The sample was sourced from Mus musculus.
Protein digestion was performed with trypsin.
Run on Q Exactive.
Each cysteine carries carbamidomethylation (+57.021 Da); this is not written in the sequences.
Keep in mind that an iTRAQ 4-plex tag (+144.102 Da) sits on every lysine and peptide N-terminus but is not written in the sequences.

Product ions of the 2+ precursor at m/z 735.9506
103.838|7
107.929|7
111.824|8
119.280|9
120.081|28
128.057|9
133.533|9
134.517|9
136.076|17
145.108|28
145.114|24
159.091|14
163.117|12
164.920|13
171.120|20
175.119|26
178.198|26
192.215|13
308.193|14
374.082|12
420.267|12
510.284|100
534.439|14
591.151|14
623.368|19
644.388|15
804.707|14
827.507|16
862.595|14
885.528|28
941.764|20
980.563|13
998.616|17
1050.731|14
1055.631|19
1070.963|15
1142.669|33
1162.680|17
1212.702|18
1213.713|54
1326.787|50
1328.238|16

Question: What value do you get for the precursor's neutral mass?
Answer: Neutral mass: 1469.887 Da; formula: (m/z − 1.00728) × 2.

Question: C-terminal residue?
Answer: Arginine, R.

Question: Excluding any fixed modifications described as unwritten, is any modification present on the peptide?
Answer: Negative.

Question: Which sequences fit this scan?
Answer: IASGLGLAWIIGR, 0.99

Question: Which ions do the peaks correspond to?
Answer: whole tag 145.108 | Imm-W 159.091 | y1 175.119 | y5 644.388 | b8 827.507 | y8 885.528 | y9 998.616 | y10 1055.631 | y11 1142.669 | y12 1213.713